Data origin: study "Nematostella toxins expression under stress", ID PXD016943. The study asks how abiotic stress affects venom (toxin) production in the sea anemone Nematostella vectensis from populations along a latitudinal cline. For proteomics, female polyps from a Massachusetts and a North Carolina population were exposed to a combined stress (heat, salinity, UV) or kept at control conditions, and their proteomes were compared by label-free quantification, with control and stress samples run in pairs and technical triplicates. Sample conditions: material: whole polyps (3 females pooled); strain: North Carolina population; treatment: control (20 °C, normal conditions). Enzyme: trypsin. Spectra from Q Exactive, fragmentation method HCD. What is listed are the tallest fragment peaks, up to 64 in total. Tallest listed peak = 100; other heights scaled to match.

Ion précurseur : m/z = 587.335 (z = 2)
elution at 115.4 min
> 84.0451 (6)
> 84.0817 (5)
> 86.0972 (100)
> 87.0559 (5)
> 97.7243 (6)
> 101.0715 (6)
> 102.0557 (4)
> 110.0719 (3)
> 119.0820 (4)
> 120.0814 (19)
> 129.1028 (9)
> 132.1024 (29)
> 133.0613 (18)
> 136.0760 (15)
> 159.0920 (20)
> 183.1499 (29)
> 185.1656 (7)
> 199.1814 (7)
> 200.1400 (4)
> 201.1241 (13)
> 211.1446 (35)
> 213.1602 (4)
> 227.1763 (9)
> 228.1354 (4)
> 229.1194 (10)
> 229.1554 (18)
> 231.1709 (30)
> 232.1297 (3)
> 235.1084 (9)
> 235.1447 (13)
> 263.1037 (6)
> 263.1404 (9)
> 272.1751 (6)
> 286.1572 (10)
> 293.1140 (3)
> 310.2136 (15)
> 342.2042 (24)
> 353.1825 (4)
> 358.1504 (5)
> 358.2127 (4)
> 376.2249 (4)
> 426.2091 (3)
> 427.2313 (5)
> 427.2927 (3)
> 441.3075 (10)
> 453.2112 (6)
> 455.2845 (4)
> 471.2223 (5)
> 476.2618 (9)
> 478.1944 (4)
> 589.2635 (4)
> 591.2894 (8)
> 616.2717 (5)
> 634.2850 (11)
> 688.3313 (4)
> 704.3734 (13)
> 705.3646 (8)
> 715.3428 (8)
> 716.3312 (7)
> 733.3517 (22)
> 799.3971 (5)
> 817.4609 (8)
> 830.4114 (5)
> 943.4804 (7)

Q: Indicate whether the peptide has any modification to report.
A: Modifications to report: none.

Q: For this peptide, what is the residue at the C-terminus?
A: It is leucine or isoleucine (L/I).

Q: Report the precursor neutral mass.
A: It is 1172.655 Da, since (m/z − 1.00728) × 2 gives that value.

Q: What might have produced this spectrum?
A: VYEGQGVPIVI [0.99]

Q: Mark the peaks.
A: E-H2O immonium at 84.0451, L/I immonium at 86.0972, Q immonium at 101.0715, E immonium at 102.0557, y1 at 132.1024, Y immonium at 136.0760, y2-H2O at 213.1602, y2 at 231.1709, a2 at 235.1447, b2 at 263.1404, internal VPI at 310.2136, y4 at 441.3075, internal YEGQ at 478.1944, b6-H2O at 616.2717, b6 at 634.2850, b7-H2O at 715.3428, b7-NH3 at 716.3312, b7 at 733.3517, b8 at 830.4114, b9 at 943.4804

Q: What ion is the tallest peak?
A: m/z 86.0972, ion L/I immonium, the immonium ion of leucine or isoleucine.

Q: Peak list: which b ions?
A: b2, b6, b7, b8 and b9.

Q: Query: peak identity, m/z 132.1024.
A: Identity of m/z 132.1024: y1 - the last residue (I), charge 1+.

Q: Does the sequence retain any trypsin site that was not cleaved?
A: There are none.